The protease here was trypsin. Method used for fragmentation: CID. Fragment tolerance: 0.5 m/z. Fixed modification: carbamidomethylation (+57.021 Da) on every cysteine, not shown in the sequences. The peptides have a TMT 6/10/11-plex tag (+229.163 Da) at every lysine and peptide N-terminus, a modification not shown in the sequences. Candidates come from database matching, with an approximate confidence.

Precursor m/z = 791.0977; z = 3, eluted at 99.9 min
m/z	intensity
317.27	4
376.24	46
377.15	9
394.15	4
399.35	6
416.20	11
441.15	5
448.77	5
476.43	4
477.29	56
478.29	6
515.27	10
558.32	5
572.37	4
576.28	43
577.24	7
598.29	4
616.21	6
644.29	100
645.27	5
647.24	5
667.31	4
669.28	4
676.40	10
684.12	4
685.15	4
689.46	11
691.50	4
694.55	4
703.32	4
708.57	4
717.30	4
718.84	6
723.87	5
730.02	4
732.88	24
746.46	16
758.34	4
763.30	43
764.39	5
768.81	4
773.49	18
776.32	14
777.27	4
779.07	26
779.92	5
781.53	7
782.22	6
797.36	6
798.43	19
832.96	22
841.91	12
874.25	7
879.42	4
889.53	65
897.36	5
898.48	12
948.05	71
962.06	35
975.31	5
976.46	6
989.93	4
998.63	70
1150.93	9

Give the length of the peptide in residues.
Residues: 17.

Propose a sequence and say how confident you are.
FQAAVQTTCDLMSLVTK (99%)

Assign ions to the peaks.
[(376.24, "y1"), (477.29, "y2"), (478.29, "y2 13C"), (576.28, "b3 or y3"), (647.24, "b4"), (667.31, "b10-H2O++"), (676.40, "b10++"), (689.46, "y4"), (723.87, "b11-H2O++"), (732.88, "b11++"), (746.46, "b5"), (776.32, "y5"), (777.27, "y5 13C"), (798.43, "b12++"), (832.96, "b13-H2O++"), (841.91, "b13++"), (898.48, "y14++ or b14++"), (948.05, "b15++"), (998.63, "b16++")]

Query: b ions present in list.
b4, b5, b10, b11, b12, b13, b15 and b16.

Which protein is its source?
Phosphorylase b kinase regulatory subunit alpha, skeletal muscle isoform (PHKA1, P46020), residues 689 to 705.

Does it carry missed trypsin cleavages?
None present.